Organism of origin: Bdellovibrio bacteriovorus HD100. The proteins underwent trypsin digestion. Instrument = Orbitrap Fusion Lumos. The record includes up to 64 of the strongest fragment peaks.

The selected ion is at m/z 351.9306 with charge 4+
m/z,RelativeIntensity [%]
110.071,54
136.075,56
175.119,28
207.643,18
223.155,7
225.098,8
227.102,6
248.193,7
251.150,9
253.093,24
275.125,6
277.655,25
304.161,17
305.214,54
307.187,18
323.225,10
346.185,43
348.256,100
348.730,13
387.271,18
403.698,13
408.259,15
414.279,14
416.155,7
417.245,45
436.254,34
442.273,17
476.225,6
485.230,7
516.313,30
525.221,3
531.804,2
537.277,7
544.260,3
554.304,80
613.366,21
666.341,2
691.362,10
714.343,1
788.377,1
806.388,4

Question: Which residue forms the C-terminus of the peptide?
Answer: Arginine, i.e. R.

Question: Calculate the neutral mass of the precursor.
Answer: 1403.693 Da, where the mass equals 4 times (m/z − 1.00728).

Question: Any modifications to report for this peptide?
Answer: Yes. Reportable: a TMTpro tag on the N-terminus.

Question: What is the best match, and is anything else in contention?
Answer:
1. (+304.21)-MYDHHLER [99%]

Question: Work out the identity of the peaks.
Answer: 175.119 is y1 +R; 304.161 is y2 +E; 417.245 is y3 +L; 554.304 is y4 +H; 277.655 is y4²⁺; 691.362 is y5 +H; 346.185 is y5²⁺; 806.388 is y6 +D; 403.698 is y6²⁺; 485.230 is y7²⁺ +Y; 436.254 is b1 +(+304.21)-M; 714.343 is b3 +YD; 537.277 is y4-NH3; 788.377 is y6-H2O; 476.225 is y7-H2O²⁺; 408.259 is a1; 223.155 is internal HL-CO; 225.098 is internal DH-CO; 251.150 is internal HL; 253.093 is internal DH; 275.125 is internal HH; 416.155 is internal YDH; 110.071 is imm(H); 136.075 is imm(Y); 305.214 is cleaved tag

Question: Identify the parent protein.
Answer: Octaprenyl diphosphate synthase (ispB, Q6MQB9), residues 281 to 288.

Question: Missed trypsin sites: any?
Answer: No missed cleavages.

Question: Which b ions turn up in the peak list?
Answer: b1 and b3.